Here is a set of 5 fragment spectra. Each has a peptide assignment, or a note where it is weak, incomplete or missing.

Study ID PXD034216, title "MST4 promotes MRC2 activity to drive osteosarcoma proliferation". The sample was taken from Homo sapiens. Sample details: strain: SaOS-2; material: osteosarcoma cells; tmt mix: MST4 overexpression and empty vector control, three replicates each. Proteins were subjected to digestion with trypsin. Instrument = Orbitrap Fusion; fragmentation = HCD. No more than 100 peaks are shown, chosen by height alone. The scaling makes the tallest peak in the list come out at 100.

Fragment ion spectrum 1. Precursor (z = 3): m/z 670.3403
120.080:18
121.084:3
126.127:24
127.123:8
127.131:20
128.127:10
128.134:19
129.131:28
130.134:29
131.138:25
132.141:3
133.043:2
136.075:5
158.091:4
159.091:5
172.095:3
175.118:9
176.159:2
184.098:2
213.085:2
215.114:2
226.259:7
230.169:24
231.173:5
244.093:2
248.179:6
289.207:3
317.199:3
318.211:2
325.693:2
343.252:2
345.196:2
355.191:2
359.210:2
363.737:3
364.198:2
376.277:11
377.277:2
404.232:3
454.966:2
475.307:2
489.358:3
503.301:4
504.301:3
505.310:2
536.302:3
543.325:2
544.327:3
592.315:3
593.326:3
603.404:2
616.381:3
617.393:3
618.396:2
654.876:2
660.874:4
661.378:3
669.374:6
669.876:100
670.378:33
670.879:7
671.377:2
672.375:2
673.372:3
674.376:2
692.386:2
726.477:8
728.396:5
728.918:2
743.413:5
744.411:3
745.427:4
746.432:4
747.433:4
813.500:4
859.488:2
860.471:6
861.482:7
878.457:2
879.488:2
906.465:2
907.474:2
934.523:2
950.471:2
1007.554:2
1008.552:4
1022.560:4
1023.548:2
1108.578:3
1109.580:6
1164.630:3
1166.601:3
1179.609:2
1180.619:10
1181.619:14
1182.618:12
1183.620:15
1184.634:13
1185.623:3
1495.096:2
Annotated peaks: none
What it could be: unassigned

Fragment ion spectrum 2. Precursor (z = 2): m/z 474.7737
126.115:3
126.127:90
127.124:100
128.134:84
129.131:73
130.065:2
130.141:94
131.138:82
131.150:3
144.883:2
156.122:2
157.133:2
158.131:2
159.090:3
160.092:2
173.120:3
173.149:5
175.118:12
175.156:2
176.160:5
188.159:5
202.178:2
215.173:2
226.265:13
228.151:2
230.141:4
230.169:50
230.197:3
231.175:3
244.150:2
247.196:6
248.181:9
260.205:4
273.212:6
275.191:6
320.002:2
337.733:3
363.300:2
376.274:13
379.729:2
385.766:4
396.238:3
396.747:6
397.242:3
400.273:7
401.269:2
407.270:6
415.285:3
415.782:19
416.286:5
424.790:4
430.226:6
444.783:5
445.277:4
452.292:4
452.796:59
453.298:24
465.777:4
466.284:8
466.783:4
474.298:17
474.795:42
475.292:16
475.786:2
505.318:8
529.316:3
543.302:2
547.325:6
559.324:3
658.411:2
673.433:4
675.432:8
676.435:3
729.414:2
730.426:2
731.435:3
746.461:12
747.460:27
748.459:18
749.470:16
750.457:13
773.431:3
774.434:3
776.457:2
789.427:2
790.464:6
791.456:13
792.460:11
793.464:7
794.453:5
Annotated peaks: none
What it could be: no reliable match

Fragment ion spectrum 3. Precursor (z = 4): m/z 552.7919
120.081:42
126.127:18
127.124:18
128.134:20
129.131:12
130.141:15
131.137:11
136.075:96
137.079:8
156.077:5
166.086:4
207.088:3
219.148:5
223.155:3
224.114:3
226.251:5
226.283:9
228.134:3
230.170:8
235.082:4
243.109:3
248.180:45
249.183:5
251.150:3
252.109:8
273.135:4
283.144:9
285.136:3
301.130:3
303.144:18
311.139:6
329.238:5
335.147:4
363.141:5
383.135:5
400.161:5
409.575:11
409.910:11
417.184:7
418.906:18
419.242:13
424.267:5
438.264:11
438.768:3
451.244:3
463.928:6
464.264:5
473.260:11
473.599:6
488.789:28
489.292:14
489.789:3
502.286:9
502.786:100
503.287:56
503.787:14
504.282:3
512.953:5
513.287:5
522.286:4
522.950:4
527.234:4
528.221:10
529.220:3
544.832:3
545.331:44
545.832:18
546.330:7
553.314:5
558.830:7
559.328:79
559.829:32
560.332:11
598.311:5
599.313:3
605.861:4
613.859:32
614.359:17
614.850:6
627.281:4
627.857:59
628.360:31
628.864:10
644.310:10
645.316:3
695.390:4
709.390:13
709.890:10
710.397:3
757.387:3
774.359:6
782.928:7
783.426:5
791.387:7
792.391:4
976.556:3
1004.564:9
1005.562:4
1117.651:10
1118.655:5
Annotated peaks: none
What it could be: no reliable match

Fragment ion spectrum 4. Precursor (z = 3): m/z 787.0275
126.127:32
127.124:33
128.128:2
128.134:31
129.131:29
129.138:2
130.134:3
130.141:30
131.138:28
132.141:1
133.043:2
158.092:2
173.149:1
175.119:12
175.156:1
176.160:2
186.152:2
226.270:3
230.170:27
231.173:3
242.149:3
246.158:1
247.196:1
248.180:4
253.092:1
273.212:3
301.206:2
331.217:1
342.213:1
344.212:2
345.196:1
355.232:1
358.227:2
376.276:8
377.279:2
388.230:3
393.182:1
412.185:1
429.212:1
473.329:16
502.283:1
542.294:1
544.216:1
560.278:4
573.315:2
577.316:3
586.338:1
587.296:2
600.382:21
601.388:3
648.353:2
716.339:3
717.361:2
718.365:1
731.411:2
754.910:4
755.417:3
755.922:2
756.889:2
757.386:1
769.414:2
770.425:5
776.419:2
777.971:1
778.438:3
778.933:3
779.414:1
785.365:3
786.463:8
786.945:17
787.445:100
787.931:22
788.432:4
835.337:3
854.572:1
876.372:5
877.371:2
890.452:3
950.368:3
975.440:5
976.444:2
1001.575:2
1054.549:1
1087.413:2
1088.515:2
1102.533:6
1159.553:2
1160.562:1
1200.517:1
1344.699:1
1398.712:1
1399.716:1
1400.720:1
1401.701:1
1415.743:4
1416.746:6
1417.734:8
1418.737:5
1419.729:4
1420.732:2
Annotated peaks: none
What it could be: not identified

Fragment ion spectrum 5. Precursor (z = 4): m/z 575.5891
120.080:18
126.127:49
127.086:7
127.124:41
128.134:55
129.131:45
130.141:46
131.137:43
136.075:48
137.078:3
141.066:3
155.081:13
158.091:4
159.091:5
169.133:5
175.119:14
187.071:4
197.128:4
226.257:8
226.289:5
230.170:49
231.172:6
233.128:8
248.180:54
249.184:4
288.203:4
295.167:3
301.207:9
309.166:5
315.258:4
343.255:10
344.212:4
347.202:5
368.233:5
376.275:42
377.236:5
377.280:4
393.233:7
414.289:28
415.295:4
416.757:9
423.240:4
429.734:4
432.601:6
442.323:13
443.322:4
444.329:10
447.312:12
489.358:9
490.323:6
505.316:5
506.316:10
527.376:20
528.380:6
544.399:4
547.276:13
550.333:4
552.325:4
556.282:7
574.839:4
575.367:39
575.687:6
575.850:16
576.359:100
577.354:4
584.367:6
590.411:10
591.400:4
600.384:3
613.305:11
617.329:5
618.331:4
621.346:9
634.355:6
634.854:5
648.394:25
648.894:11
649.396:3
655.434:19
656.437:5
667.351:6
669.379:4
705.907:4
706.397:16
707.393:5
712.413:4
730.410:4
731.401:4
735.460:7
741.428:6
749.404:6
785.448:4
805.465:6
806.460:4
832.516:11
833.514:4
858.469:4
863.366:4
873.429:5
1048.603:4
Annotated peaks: none
What it could be: no confident match